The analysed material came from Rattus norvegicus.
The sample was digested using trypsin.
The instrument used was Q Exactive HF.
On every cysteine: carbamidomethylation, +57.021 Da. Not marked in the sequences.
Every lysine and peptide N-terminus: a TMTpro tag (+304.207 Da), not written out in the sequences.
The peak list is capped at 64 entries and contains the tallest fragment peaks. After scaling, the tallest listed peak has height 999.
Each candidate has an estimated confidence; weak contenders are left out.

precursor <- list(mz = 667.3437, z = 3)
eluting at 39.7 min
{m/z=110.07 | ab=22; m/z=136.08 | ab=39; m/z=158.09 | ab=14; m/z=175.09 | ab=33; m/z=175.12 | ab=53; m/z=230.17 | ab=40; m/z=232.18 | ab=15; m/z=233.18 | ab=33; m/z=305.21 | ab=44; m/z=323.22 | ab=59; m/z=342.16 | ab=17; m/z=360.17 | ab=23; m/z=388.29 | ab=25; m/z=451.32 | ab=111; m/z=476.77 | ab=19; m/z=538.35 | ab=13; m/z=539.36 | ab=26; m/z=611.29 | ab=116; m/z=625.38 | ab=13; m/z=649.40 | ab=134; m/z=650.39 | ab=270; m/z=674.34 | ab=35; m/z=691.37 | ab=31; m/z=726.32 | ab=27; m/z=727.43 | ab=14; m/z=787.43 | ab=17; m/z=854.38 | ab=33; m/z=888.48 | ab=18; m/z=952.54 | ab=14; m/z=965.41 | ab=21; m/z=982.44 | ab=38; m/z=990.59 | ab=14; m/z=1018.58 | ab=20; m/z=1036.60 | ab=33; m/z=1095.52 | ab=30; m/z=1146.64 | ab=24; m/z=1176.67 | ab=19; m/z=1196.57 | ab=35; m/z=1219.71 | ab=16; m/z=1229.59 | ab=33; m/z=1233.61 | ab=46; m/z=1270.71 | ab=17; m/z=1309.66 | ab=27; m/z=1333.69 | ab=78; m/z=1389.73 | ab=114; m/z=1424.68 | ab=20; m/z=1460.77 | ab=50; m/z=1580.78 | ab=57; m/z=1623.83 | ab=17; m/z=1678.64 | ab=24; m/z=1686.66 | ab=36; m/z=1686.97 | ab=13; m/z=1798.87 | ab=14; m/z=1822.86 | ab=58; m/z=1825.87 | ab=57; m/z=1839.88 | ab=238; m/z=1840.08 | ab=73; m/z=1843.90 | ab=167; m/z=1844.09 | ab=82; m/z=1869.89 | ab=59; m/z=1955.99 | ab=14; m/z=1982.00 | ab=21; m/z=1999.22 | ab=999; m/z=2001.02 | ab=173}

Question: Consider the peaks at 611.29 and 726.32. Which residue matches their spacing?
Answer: Here the gap is 115.03, a match for aspartate (D) with its residue mass of 115.03.

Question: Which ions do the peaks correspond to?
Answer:
y1+ 175.12
y4+ 611.29
y5+ 726.32
y6+ 854.38
y7+ 982.44
y8+ 1095.52
y9+ 1196.57
y10+ 1309.66
y11+ 1424.68
y12+ 1580.78
b3+ 691.37
b6+ 1018.58
b7+ 1146.64
b9+ 1389.73
b10+ 1460.77
b11+ 1623.83
y1-NH3+ 158.09
y2-NH3+ 360.17
y7-NH3+ 965.41
b3-NH3+ 674.34
b4-NH3+ 787.43
b5-NH3+ 888.48
a6+ 990.59
imm. Y 136.08
intact tag 305.21

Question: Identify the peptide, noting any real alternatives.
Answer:
#1 DRDITLQQDAYW(+15.99)R: fairly confident